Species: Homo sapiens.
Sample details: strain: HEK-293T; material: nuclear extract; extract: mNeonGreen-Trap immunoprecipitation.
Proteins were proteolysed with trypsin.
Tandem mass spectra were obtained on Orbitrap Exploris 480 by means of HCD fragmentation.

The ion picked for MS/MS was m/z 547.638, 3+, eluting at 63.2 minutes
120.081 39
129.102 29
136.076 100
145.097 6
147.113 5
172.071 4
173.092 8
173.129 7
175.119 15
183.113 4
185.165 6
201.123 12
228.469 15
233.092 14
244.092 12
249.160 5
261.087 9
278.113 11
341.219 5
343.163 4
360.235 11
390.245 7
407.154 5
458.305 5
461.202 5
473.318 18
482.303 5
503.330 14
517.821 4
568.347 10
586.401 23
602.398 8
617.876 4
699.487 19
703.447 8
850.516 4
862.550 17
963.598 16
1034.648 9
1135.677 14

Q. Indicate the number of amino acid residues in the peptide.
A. Residues: 14.

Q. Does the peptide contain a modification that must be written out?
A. No.

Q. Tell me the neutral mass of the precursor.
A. From (m/z − 1.00728) × 3 we get 1639.892 Da.

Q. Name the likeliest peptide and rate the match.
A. YNEVTATYLLLGRK
ID confidence: firm
Competing matches: none

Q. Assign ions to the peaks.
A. 129.102 = y1-18, 136.076 = immonium Y, 145.097 = int(TA-28), 147.113 = y1, 173.092 = int(TA), 173.129 = int(VT-28), 183.113 = int(VT-18), 201.123 = int(VT), 244.092 = int(NE), 261.087 = b2-17, 278.113 = b2, 343.163 = int(NEV), 360.235 = y3, 407.154 = b3, 473.318 = y4, 482.303 = y8^2, 517.821 = y9^2, 568.347 = y10^2, 586.401 = y5, 617.876 = y11^2, 699.487 = y6, 862.550 = y7, 963.598 = y8, 1135.677 = y10
Another precursor seems to contribute: NGETSLKPEDFDFTVLSKR/4 at m/z 546.53, with 172.071 = b2, 175.119 = y1, 390.245 = y3, 503.330 = y4, 602.398 = y5, 703.447 = y6, 850.516 = y7